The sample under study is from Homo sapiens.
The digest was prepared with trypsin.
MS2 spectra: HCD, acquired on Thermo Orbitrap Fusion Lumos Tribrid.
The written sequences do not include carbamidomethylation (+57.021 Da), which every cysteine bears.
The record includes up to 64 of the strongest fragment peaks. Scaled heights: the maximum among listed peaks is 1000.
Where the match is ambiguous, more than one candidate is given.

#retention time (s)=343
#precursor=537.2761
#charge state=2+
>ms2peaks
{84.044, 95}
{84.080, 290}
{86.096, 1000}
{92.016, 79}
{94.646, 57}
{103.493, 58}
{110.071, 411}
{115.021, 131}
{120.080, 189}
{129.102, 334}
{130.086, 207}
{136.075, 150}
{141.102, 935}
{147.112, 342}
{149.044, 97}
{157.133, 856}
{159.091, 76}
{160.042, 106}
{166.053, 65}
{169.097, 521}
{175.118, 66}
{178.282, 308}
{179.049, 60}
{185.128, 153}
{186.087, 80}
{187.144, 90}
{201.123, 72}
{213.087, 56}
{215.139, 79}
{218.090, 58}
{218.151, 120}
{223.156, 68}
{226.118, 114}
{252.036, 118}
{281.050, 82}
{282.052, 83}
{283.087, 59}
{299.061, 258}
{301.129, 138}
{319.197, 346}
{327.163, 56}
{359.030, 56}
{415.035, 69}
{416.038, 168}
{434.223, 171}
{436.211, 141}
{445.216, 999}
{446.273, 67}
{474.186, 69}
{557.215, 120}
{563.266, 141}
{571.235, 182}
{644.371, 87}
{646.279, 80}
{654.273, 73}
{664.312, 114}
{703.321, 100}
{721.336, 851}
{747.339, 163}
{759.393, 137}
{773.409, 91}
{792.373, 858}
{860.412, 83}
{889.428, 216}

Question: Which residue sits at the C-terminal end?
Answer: Lysine, i.e. K.

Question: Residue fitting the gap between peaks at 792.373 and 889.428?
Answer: Observed difference: 97.055. Matching residue: proline (P). Residue mass: 97.053.

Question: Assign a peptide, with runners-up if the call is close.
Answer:
- ALPAGTEDTAK, 99%

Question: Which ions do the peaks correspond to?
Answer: immonium L/I 86.096 | y9++ 445.216 | internal PA-CO 141.102 | y8+ 792.373 | a2+ 157.133 | y7+ 721.336 | internal PA 169.097 | y3+ 319.197 | y1+ 147.112 | y1-H2O+ 129.102 | immonium K-NH3 84.080 | y9+ 889.428 | y1-NH3+ 130.086 | internal PAGTED 571.235 | y4+ 434.223 | b2+ 185.128 | y5+ 563.266 | y9-H2O++ 436.211 | y2+ 218.151 | y6+ 664.312 | internal PAG 226.118 | y7-H2O+ 703.321 | immonium E-H2O 84.044 | y2-NH3+ 201.123 | internal PAGT 327.163

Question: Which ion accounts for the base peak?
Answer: m/z 86.096 is due to immonium L/I, that is, the immonium ion of leucine or isoleucine.

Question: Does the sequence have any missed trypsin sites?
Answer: Zero.

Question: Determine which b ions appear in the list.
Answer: b2.

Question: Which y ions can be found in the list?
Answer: y1, y2, y3, y4, y5, y6, y7, y8 and y9.